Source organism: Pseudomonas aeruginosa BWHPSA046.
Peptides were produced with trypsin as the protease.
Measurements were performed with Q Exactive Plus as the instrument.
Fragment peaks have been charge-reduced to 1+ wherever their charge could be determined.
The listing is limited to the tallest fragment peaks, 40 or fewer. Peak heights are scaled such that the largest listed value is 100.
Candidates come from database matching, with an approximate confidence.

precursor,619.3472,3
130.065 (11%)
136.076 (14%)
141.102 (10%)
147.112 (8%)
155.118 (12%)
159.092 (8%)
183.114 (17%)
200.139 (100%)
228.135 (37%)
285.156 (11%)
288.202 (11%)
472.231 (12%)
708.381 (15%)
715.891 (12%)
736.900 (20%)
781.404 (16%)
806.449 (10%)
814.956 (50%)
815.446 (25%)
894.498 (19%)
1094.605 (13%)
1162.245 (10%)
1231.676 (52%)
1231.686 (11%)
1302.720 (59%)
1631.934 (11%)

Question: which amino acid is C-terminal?
Lysine, K.

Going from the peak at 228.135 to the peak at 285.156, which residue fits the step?
They sit 57.021 apart, and that matches glycine (G) (residue mass 57.021).

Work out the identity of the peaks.
- a2, 200.14
- y12, 1302.72
- y11, 1231.68
- y16++, 814.96
- b2, 228.14
- y14++, 736.90
- y8, 894.50
- y7, 781.40
- Y immonium, 136.08
- y10, 1094.61
- b3, 285.16
- y16-NH3++, 806.45
- y1, 147.11

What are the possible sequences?
NLGVGIAHSIIAYEASLK
Reliability: 99%

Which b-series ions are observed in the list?
b2 and b3.

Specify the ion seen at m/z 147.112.
Ion y1 is the peak at m/z 147.112: the last residue (K), charge 1+.

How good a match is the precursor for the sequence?
Computed m/z 619.3474, giving -0.3 ppm error.

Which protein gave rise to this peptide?
Adenylosuccinate lyase (purB, Q9I0K9), residues 346 to 363.